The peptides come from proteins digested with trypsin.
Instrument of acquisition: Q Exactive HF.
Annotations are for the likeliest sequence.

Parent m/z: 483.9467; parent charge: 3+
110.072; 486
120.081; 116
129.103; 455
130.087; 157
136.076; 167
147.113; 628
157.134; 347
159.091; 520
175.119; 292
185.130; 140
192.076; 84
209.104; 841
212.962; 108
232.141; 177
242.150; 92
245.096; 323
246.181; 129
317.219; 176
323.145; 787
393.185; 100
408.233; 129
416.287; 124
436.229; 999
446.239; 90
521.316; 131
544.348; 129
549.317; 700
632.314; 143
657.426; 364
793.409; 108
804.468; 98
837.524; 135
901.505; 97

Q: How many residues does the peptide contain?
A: 13 amino acid residues.

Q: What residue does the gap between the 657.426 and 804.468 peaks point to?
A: A gap of 147.042 fits methionine (M) with oxidation, residue mass 147.035.

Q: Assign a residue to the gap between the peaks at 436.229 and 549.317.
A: The spacing comes out at 113.088. That corresponds to leucine or isoleucine (L/I), residue mass 113.084.

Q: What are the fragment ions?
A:
Imm-H 110.072
y1-H2O 129.103
y1-NH3 130.087
y1 147.113
b2 209.104
internal-LQ 242.150
internal-PM(ox) 245.096
y2 246.181
y3 317.219
b3 323.145
a4 408.233
y4 416.287
b4 436.229
y5 544.348
b5 549.317
y6 657.426
b7 793.409
y7 804.468
y8-CH4SO 837.524
y8 901.505

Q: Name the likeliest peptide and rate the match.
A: {"AHNLLPM(ox)LQVAVK": "secure"}

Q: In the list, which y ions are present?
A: y1, y2, y3, y4, y5, y6, y7 and y8.

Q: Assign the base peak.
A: Identity of m/z 436.229: b4 - the first 4 residues (AHNL), charge 1+.

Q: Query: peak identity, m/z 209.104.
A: The ion at m/z 209.104 is b2, corresponding to the first 2 residues (AH), charge 1+.